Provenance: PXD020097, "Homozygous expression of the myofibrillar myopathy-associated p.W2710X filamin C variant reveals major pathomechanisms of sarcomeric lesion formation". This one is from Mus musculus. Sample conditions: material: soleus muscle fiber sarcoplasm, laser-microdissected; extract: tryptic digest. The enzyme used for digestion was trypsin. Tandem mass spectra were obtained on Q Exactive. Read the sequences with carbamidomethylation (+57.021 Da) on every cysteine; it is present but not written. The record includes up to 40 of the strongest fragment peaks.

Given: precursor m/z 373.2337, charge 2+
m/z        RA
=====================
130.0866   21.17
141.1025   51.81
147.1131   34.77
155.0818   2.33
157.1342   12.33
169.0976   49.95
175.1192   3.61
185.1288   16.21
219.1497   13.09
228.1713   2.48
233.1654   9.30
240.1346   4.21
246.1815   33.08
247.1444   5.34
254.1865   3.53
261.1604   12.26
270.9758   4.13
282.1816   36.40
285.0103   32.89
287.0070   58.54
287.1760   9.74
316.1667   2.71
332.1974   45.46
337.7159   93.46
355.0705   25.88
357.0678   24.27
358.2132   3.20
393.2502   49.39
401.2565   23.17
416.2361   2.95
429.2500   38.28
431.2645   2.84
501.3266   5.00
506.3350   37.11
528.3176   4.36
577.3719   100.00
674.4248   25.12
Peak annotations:
- 147.11: y(1) +K
- 246.18: y(2) +V
- 393.25: y(3) +F
- 506.34: y(4) +I
- 577.37: y(5) +A
- 674.42: y(6) +P
- 337.72: y(6)²⁺
- 169.10: b(2) +AP
- 240.13: b(3) +A
- 130.09: y(1)-NH3
- 228.17: y(2)-H2O
- 141.10: a(2)
- 157.13: int. AI-CO
- 185.13: int. AI
- 219.15: int. FV-CO
- 233.17: int. IF-CO
- 247.14: int. FV
- 261.16: int. IF
- 282.18: int. PAI
- 332.20: int. AIF
- 429.25: int. PAIF
- 431.26: int. AIFV
- 528.32: int. PAIFV
Possible sequences: {"APAIFVK": "almost certain, 99%"}
Precursor error: -0.8 ppm; Backbone bonds with an ion: 6 of 6; Organism: Mus musculus; Neutral mass: 744.453 Da; Order taken from the database: none